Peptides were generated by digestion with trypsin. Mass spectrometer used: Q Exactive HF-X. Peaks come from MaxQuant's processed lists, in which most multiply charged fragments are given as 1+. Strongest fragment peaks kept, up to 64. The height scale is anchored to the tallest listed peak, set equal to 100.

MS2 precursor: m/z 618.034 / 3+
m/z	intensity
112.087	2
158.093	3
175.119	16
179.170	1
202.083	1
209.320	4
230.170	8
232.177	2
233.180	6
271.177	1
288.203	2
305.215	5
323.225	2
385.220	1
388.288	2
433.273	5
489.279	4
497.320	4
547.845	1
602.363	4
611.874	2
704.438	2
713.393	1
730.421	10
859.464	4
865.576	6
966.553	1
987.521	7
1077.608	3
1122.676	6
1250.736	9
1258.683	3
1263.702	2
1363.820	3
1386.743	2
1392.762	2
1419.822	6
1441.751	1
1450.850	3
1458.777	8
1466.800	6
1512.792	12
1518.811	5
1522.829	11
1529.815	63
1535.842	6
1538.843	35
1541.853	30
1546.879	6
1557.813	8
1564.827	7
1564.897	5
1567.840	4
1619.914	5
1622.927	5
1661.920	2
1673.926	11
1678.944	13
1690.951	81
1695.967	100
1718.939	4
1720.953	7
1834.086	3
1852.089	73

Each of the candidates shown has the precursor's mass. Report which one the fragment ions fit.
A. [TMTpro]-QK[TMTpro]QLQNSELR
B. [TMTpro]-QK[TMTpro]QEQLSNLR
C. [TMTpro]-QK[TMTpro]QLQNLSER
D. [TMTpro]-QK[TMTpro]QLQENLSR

[TMTpro]-QK[TMTpro]QEQLSNLR, candidate B. The b and y ions that match come to 9 for A, 16 for B, 7 for C and 9 for D.

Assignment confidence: 0.99
Fragment annotation:
175.12,y1+
288.20,y2+
489.28,y4+
602.36,y5+
730.42,y6+
859.46,y7+
987.52,y8+
1419.82,y9+
433.27,b1+
865.58,b2+
497.32,b3++
1122.68,b4+
1250.74,b5+
1363.82,b6+
1450.85,b7+
1564.90,b8+
158.09,y1-NH3+
271.18,y2-NH3+
385.22,y3-NH3+
713.39,y6-NH3+
1546.88,b8-H2O+
1852.09,parent+
112.09,immonium R-NH3
305.22,whole tag